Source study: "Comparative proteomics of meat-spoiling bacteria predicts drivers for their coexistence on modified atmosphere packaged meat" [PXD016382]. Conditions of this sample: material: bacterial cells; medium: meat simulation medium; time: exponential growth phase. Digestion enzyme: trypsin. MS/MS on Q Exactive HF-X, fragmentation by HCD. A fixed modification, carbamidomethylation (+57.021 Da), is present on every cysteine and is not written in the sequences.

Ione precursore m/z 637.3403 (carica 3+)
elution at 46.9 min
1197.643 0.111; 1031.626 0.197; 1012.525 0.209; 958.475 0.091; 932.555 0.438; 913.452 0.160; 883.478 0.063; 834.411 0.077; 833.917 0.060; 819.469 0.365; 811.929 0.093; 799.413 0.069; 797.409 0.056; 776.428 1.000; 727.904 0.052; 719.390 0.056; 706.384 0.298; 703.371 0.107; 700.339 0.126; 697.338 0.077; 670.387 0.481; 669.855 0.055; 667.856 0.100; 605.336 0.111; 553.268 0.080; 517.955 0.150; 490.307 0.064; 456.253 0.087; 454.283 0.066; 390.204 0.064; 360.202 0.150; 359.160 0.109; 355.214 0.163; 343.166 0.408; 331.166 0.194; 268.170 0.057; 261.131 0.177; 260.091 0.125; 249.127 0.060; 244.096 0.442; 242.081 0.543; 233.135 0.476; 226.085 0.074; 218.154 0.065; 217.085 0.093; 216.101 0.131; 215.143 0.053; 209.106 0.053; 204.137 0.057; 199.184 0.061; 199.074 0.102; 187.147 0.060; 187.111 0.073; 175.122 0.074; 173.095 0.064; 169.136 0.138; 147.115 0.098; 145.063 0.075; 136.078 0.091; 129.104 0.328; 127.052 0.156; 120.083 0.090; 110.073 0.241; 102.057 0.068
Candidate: [+43.0058]-TDVPDFRPGDTVIVHAK
Match confidence: 80%
Other candidates: none found
Observed mass: 1908.999 Da
Labelled peaks: imm H at 110.073 | imm F at 120.083 | y1-H2O at 129.104 | b1 at 145.063 | y1 at 147.115 | y2 at 218.154 | b2-H2O at 242.081 | b2 at 260.091 | a3 at 331.166 | y3 at 355.214 | b3 at 359.160 | y4 at 454.283 | y14+++ at 517.955 | y12++ at 670.387 | y13-NH3++ at 719.390 | y13++ at 727.904 | y14++ at 776.428 | y16++ at 883.478